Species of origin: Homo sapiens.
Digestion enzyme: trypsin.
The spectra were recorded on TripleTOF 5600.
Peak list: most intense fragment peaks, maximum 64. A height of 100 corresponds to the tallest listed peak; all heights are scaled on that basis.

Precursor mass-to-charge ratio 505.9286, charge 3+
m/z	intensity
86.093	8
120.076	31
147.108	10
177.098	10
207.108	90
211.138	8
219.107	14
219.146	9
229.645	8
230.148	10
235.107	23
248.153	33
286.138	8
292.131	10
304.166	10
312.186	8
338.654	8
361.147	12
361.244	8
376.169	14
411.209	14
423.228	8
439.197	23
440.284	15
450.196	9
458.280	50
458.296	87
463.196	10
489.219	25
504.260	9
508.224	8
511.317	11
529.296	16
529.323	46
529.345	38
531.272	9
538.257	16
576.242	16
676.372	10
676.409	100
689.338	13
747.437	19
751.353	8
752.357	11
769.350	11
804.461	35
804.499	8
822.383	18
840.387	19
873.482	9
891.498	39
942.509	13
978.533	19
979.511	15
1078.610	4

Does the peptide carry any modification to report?
Modifications to report: none.

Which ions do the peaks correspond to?
230.148,y2-H2O
235.107,b2
292.131,b3
304.166,int GFV
361.244,y3
439.197,b4
440.284,y4-H2O
458.296,y4
511.317,y5-H2O
538.257,b5
676.409,y6
747.437,y7
769.350,b8
804.461,y8
822.383,b9-H2O
840.387,b9
873.482,y9-H2O
891.498,y9
978.533,y10

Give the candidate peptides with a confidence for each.
SFGFVSSGAFAPLTK (confidence 99%)

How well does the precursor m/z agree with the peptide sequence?
The deviation from the calculated m/z of 505.9329 is -8.5 ppm.

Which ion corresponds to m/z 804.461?
That's y8 at m/z 804.461, in other words the last 8 residues (GAFAPLTK), charge 1+.